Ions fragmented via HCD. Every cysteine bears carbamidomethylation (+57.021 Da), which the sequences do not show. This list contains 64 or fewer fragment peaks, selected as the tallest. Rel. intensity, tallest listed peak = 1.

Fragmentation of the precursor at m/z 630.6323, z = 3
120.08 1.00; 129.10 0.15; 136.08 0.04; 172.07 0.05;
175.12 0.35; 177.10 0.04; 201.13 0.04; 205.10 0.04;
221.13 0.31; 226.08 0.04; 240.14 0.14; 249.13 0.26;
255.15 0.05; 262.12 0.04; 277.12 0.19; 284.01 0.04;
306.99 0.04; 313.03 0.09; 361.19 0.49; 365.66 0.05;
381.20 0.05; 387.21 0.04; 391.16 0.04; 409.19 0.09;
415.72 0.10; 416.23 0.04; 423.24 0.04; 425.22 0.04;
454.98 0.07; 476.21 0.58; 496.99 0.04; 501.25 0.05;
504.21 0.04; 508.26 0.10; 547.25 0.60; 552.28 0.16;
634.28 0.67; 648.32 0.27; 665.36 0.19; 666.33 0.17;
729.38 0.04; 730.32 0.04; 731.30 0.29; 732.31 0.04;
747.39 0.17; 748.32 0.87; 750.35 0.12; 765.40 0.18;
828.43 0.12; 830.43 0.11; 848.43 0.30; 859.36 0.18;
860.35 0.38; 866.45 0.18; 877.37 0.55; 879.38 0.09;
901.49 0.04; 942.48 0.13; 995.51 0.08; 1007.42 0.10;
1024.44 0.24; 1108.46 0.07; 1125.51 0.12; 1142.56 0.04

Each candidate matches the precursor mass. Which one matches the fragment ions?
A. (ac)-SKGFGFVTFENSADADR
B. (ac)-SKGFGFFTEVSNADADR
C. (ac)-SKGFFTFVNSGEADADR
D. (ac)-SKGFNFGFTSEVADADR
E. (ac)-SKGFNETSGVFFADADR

A, peptide (ac)-SKGFGFVTFENSADADR. b and y ions matched: 12 for A, 7 for B, 4 for C, 4 for D and 4 for E.

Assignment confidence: 0.99
Marked peaks: 120.08 imm(F) | 175.12 y1 | 177.10 internal GF-CO | 201.13 internal VT | 205.10 internal GF | 221.13 internal TF-CO | 240.14 b2-H2O | 249.13 internal TF | 262.12 internal GFG | 277.12 internal FE | 361.19 y3 | 365.66 y7-H2O++ | 391.16 internal FEN | 409.19 internal GFGF | 476.21 y4 | 504.21 y9-NH3++ | 547.25 y5 | 634.28 y6 | 648.32 b6-H2O | 666.33 b6 | 730.32 y7-H2O | 731.30 y7-NH3 | 747.39 b7-H2O | 748.32 y7 | 765.40 b7 | 848.43 b8-H2O | 859.36 y8-H2O | 860.35 y8-NH3 | 866.45 b8 | 877.37 y8 | 995.51 b9-H2O | 1024.44 y9 | 1108.46 y10-NH3 | 1142.56 b10